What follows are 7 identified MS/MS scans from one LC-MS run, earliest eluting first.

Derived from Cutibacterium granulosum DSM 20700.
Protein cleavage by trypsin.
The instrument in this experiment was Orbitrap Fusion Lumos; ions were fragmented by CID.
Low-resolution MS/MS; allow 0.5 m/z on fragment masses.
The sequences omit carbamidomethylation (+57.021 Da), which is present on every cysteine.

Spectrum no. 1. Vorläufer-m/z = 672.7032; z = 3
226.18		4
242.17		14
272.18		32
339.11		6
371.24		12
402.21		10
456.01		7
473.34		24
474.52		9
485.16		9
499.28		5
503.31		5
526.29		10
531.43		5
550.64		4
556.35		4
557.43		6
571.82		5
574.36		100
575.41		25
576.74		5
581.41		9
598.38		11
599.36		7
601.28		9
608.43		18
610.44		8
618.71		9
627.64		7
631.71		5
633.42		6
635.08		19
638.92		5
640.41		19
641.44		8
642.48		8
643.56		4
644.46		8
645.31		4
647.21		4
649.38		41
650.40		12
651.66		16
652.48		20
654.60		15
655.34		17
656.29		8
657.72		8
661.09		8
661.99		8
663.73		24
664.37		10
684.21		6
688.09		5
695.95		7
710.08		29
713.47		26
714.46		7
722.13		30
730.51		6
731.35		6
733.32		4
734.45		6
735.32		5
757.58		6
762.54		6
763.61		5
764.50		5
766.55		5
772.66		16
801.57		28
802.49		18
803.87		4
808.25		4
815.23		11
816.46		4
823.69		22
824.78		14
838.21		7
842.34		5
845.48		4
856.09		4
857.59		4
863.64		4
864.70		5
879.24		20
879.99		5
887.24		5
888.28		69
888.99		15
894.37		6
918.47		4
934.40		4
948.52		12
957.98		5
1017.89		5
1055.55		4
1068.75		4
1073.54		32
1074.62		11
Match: IKENLDKNLM[+15.9949]QVTALNR (confidence 99%)
Theoretical neutral mass: 2015.0834 Da | Measured neutral mass: 2015.088 Da
Peak assignments: 402.21 (y3) | 473.34 (y4) | 574.36 (y5) | 801.57 (y7) | 948.52 (y8) | 531.43 (y9^2) | 652.48 (y11^2) | 710.08 (y12^2) | 766.55 (y13^2) | 823.69 (y14^2) | 888.28 (y15^2) | 242.17 (b2) | 371.24 (b3) | 598.38 (b5) | 713.47 (b6) | 1068.75 (b9) | 608.43 (b10^2) | 722.13 (b12^2) | 772.66 (b13^2) | 272.18 (y2-NH3) | 556.35 (y5-H2O) | 581.41 (b5-NH3) | 474.52 (y4 M+1) | 575.41 (y5 M+1) | 714.46 (b6 M+1) | 802.49 (y7 M+1)

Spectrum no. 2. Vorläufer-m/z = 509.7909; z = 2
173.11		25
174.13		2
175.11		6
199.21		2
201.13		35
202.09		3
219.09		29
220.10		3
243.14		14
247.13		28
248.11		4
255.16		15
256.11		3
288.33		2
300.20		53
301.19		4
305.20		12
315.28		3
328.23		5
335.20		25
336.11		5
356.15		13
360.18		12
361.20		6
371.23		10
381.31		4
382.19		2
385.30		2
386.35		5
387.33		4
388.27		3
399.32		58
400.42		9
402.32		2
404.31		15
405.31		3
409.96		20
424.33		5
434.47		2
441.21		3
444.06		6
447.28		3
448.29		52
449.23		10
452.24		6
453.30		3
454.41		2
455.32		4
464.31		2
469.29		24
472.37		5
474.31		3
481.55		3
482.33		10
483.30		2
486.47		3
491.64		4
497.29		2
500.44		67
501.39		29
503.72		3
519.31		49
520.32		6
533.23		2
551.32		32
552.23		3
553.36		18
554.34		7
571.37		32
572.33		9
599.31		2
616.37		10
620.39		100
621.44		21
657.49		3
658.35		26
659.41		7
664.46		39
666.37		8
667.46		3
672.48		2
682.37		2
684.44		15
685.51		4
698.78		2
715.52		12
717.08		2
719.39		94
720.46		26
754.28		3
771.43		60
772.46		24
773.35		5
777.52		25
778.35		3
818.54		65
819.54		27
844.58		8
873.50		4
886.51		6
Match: SLVVTALCR (confidence 99%)
Theoretical neutral mass: 1017.5641 Da | Measured neutral mass: 1017.567 Da
Peak assignments: 175.11 (y1) | 335.20 (y2) | 448.29 (y3) | 519.31 (y4) | 620.39 (y5) | 719.39 (y6) | 360.18 (y6^2) | 818.54 (y7) | 409.96 (y7^2) | 201.13 (b2) | 300.20 (b3) | 399.32 (b4) | 500.44 (b5) | 571.37 (b6) | 684.44 (b7) | 844.58 (b8) | 381.31 (b4-H2O) | 482.33 (b5-H2O) | 553.36 (b6-H2O) | 666.37 (b7-H2O) | 173.11 (a2) | 472.37 (a5) | 400.42 (b4 M+1) | 449.23 (y3 M+1) | 483.30 (b5-H2O M+1) | 501.39 (b5 M+1) | 520.32 (y4 M+1) | 554.34 (b6-H2O M+1) | 572.33 (b6 M+1) | 621.44 (y5 M+1) | 667.46 (b7-H2O M+1) | 685.51 (b7 M+1) | 720.46 (y6 M+1) | 819.54 (y7 M+1)

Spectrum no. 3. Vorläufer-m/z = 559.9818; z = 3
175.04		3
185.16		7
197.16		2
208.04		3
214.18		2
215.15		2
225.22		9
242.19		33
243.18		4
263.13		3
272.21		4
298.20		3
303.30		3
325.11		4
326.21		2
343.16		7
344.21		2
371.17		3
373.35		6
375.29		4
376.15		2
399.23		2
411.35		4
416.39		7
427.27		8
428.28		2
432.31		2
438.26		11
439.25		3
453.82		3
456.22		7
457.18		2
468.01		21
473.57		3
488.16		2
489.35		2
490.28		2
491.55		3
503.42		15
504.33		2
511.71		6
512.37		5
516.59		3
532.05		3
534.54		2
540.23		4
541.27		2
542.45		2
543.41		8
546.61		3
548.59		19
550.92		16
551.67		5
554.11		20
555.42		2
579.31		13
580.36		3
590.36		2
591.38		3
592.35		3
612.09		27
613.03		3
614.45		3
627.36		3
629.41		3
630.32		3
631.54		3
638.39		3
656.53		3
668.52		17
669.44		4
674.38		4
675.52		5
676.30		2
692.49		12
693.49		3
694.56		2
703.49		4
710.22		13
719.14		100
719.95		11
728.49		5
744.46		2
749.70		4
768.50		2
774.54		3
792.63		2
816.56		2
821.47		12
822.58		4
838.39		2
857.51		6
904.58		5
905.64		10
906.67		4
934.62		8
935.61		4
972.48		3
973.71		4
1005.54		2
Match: LQTILSGGSIEAHVPR (confidence 99%)
Theoretical neutral mass: 1676.9210 Da | Measured neutral mass: 1676.924 Da
Peak assignments: 175.04 (y1) | 272.21 (y2) | 371.17 (y3) | 579.31 (y5) | 821.47 (y7) | 612.09 (y12^2) | 668.52 (y13^2) | 719.14 (y14^2) | 242.19 (b2) | 343.16 (b3) | 456.22 (b4) | 857.51 (b9) | 438.26 (b4-H2O) | 638.39 (b6-H2O) | 214.18 (a2) | 554.11 (parent-H2O^3) | 457.18 (b4 M+1) | 580.36 (y5 M+1) | 822.58 (y7 M+1)

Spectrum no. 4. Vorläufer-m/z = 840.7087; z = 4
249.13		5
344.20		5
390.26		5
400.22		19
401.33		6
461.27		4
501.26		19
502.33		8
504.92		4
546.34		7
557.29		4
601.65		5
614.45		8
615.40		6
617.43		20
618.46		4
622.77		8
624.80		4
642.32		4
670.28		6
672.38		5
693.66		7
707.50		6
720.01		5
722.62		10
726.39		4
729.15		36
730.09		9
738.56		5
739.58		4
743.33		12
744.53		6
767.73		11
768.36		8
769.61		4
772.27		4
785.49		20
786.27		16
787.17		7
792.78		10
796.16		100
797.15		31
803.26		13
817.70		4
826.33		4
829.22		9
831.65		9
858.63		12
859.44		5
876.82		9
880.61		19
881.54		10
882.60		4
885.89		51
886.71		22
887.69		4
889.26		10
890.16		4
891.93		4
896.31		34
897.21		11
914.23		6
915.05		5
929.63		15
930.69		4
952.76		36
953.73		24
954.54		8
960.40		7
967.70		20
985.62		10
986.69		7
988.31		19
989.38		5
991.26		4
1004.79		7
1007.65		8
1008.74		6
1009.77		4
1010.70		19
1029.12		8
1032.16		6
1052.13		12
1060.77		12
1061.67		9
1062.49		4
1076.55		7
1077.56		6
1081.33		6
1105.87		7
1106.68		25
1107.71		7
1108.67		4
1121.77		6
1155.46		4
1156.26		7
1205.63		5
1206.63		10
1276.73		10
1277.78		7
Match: RYIIAPDGVSQGQAILSGPEADIKPGNNLPLR (confidence 99%)
Theoretical neutral mass: 3358.7997 Da | Measured neutral mass: 3358.806 Da
Peak assignments: 726.39 (y6) | 880.61 (y8) | 1121.77 (y10) | 767.73 (y14^2) | 796.16 (y15^2) | 896.31 (y17^2) | 952.76 (y18^2) | 988.31 (y19^2) | 1052.13 (y20^2) | 792.78 (y23^3) | 546.34 (b4) | 617.43 (b5) | 985.62 (b9) | 729.15 (b14^2) | 785.49 (b15^2) | 885.89 (b17^2) | 914.23 (b18^2) | 967.70 (b9-H2O) | 858.63 (a8) | 618.46 (b5 M+1) | 881.54 (y8 M+1) | 986.69 (b9 M+1)

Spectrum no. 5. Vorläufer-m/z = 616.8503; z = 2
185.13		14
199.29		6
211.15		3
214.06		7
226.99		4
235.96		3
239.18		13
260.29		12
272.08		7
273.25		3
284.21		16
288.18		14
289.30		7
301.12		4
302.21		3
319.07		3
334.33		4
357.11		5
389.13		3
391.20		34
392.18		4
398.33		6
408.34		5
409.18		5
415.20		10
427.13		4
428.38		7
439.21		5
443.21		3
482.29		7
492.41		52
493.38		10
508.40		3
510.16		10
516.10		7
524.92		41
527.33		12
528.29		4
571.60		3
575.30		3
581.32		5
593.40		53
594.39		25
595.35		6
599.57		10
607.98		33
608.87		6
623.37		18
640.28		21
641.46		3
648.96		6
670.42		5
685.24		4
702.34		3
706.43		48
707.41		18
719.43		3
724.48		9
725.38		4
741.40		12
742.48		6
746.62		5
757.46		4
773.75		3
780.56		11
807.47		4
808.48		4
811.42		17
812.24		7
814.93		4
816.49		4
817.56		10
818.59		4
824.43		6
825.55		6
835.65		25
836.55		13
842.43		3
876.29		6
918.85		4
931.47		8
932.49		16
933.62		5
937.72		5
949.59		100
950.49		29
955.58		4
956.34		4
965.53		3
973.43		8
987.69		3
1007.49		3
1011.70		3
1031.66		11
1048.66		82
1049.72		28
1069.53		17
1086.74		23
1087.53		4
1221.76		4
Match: ALVNELTTMLK (confidence 99%)
Theoretical neutral mass: 1231.6846 Da | Measured neutral mass: 1231.686 Da
Peak assignments: 260.29 (y2) | 391.20 (y3) | 492.41 (y4) | 593.40 (y5) | 706.43 (y6) | 835.65 (y7) | 949.59 (y8) | 1048.66 (y9) | 524.92 (y9^2) | 185.13 (b2) | 284.21 (b3) | 398.33 (b4) | 527.33 (b5) | 640.28 (b6) | 741.40 (b7) | 842.43 (b8) | 973.43 (b9) | 1086.74 (b10) | 575.30 (y5-H2O) | 817.56 (y7-H2O) | 931.47 (y8-H2O) | 932.49 (y8-NH3) | 1031.66 (y9-NH3) | 510.16 (b5-NH3) | 623.37 (b6-NH3) | 724.48 (b7-NH3) | 824.43 (b8-H2O) | 955.58 (b9-H2O) | 1069.53 (b10-NH3) | 607.98 (parent-H2O^2) | 392.18 (y3 M+1) | 493.38 (y4 M+1) | 528.29 (b5 M+1) | 594.39 (y5 M+1) | 641.46 (b6 M+1) | 707.41 (y6 M+1) | 725.38 (b7-NH3 M+1) | 742.48 (b7 M+1) | 836.55 (y7 M+1) | 933.62 (y8-NH3 M+1) | 950.49 (y8 M+1) | 1049.72 (y9 M+1)

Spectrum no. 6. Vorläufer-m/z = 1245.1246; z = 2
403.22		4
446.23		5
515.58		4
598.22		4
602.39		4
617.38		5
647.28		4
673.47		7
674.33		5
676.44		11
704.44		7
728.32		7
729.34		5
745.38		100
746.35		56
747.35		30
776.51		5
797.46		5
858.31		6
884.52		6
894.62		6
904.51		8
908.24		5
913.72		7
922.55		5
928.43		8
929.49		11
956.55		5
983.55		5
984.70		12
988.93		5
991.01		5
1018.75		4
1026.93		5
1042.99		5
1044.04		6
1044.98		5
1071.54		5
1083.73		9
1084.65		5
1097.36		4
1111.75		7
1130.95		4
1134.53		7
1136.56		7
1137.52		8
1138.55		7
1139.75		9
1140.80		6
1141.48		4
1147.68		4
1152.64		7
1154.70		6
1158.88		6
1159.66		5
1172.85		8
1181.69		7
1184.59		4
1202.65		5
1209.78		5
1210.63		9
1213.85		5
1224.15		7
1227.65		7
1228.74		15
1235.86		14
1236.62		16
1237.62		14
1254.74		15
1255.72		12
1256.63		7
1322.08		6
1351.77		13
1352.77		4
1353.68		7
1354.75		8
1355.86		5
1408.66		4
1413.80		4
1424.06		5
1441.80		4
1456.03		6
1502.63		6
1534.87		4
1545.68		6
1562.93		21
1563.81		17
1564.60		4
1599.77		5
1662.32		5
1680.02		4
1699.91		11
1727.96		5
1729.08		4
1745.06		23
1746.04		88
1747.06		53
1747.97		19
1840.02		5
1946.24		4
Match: MRDAGVDPIAIDVFSSYYTQIK (confidence 90%)
Theoretical neutral mass: 2488.2308 Da | Measured neutral mass: 2488.235 Da
Peak assignments: 1136.56 (y9) | 1235.86 (y10) | 1534.87 (y13) | 1745.06 (y15) | 403.22 (b3) | 745.38 (b7) | 1139.75 (b11) | 1254.74 (b12) | 1353.68 (b13) | 797.46 (y6-H2O) | 884.52 (y7-H2O) | 1727.96 (y15-NH3) | 728.32 (b7-NH3) | 602.39 (a6) | 1111.75 (a11) | 746.35 (b7 M+1) | 1140.80 (b11 M+1) | 1255.72 (b12 M+1) | 1729.08 (y15-NH3 M+1)

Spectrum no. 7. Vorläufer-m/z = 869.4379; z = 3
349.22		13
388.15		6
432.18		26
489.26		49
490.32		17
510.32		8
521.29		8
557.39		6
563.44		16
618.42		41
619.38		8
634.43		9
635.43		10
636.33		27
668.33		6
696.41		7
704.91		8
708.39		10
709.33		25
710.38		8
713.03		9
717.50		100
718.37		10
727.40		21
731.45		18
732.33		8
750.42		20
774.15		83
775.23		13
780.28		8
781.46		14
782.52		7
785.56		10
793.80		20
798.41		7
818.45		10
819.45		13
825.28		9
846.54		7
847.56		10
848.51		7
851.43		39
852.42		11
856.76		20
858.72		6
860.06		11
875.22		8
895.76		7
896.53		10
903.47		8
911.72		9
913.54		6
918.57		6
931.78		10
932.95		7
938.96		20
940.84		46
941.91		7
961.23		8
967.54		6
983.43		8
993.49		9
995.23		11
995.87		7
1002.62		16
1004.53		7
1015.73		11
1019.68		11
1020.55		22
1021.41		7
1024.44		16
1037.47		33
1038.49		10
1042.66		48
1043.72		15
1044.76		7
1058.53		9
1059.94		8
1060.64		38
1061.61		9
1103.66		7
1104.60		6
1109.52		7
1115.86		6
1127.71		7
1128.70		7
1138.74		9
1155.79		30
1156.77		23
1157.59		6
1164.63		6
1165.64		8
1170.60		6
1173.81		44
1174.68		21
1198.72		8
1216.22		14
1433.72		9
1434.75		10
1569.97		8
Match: TINLDGIFSVLPNNAWTNFGPCR (confidence 99%)
Theoretical neutral mass: 2605.2747 Da | Measured neutral mass: 2605.292 Da
Peak assignments: 432.18 (y3) | 489.26 (y4) | 636.33 (y5) | 750.42 (y6) | 851.43 (y7) | 1037.47 (y8) | 1433.72 (y12) | 717.50 (y12^2) | 774.15 (y13^2) | 940.84 (y16^2) | 557.39 (b5) | 727.40 (b7) | 1060.64 (b10) | 1173.81 (b11) | 1569.97 (b15) | 785.56 (b15^2) | 618.42 (y5-H2O) | 708.39 (y12-H2O^2) | 1042.66 (b10-H2O) | 1127.71 (b21-H2O^2) | 846.54 (a8) | 490.32 (y4 M+1) | 619.38 (y5-H2O M+1) | 852.42 (y7 M+1) | 1038.49 (y8 M+1) | 1043.72 (b10-H2O M+1) | 1061.61 (b10 M+1) | 1174.68 (b11 M+1)